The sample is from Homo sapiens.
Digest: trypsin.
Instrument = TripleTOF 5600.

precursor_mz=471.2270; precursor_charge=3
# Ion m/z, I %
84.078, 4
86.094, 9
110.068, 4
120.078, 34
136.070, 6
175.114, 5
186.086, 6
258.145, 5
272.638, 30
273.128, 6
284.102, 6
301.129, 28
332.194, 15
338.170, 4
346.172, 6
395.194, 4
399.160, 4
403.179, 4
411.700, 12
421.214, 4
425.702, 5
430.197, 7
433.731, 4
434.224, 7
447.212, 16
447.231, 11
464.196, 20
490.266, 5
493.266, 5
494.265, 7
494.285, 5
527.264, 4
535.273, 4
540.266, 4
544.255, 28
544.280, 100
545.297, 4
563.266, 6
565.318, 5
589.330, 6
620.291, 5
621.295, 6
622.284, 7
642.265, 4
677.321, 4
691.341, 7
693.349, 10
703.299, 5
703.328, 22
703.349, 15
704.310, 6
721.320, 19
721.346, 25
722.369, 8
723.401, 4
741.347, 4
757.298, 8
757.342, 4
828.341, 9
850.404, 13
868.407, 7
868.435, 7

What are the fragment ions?
186.086: int GQ, 258.145: y_2-NH3+, 272.638: y_5++, 273.128: b_4-H2O++, 301.129: b_2+, 332.194: y_3+, 346.172: y_6++, 425.702: b_7-H2O++, 430.197: y_4-NH3+, 447.212: y_4+, 464.196: b_3+, 544.280: y_5+, 563.266: b_4+, 620.291: b_5+, 691.341: y_6+, 703.328: b_6-H2O+, 721.320: b_6+, 850.404: b_7-H2O+, 868.407: b_7+

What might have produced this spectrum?
YHYVGTFPDGQK
Certainty: 99%

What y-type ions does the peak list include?
y3, y4, y5 and y6.

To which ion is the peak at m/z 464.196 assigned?
What appears at m/z 464.196 is b_3+, namely the first 3 residues (YHY), charge 1+.